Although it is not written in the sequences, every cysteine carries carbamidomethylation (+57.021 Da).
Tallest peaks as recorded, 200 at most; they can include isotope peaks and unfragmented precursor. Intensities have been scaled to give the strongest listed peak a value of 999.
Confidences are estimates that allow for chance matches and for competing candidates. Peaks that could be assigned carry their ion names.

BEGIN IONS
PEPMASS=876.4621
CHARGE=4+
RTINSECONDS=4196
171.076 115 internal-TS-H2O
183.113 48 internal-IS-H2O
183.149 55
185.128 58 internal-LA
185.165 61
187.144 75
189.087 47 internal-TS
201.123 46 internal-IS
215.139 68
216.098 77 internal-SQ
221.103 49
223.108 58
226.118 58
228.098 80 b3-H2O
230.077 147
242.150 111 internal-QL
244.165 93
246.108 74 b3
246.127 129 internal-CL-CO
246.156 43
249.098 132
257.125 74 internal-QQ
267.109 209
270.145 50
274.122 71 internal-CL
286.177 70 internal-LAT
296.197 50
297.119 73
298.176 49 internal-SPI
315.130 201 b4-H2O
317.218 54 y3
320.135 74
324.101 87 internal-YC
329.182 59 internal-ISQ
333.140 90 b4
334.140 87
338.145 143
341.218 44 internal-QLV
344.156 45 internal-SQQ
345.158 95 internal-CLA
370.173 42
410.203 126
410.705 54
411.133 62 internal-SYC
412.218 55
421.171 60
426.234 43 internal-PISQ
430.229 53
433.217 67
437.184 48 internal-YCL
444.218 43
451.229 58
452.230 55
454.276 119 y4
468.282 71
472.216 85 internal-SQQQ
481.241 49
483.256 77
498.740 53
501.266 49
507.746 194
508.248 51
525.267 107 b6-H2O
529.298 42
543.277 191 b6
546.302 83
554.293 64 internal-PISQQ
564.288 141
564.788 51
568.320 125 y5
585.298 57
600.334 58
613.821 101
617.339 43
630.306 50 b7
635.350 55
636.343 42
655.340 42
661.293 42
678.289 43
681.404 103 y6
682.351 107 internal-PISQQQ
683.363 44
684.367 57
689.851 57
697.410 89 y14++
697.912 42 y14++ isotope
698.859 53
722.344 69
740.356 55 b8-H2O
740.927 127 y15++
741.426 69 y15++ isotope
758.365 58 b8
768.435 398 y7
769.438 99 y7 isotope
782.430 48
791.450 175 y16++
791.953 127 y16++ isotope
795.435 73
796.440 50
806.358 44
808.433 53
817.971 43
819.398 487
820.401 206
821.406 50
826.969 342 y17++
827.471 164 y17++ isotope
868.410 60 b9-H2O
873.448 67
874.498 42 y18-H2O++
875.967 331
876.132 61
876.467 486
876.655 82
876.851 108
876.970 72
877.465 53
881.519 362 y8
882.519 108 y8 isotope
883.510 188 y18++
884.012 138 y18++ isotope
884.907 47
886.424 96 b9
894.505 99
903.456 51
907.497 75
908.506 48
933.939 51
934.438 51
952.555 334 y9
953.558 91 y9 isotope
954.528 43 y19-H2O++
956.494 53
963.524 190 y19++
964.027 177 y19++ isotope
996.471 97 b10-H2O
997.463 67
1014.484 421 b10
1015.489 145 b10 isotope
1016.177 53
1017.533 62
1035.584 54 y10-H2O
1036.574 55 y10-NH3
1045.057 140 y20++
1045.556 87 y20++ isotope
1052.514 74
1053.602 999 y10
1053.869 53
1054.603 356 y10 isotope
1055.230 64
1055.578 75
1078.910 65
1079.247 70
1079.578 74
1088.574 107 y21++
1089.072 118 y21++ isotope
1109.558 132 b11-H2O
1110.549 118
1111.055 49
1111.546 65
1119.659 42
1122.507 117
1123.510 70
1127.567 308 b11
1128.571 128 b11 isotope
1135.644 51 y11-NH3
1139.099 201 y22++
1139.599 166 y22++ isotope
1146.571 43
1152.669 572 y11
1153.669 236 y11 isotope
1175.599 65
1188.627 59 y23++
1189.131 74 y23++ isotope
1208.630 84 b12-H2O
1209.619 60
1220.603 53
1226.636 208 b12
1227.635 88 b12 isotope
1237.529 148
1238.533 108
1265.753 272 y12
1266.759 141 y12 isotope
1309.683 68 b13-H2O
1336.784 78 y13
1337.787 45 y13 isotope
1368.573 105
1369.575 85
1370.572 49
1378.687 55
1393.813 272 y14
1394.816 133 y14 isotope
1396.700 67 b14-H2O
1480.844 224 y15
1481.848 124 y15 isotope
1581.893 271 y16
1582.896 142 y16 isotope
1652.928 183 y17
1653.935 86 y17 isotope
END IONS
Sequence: SGTSPISQQQLVTSYCLATSGALVTALSLNHAVK
Assignment confidence: almost certain
Modified residues: only the fixed ones; Chemical formula: C151H252N42O51S; Monoisotopic mass: 3501.8137 Da; Error: +1.6 ppm; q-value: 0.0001; Protein match: Sideroflexin-1-3 (Sfxn1-3, Q9VN13); Organism: Drosophila melanogaster; Measured neutral mass: 3501.819 Da

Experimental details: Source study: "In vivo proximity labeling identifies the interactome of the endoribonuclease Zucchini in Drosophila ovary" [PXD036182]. The sample was prepared from Drosophila melanogaster. Sample details: material: ovary; genotype: transgenic Zucchini-TurboID; treatment: bait: Zucchini-TurboID; extract: streptavidin-enriched biotinylated peptides. Proteolytic enzyme: trypsin. The measurements used Orbitrap Eclipse as the mass spectrometer and HCD for fragmentation.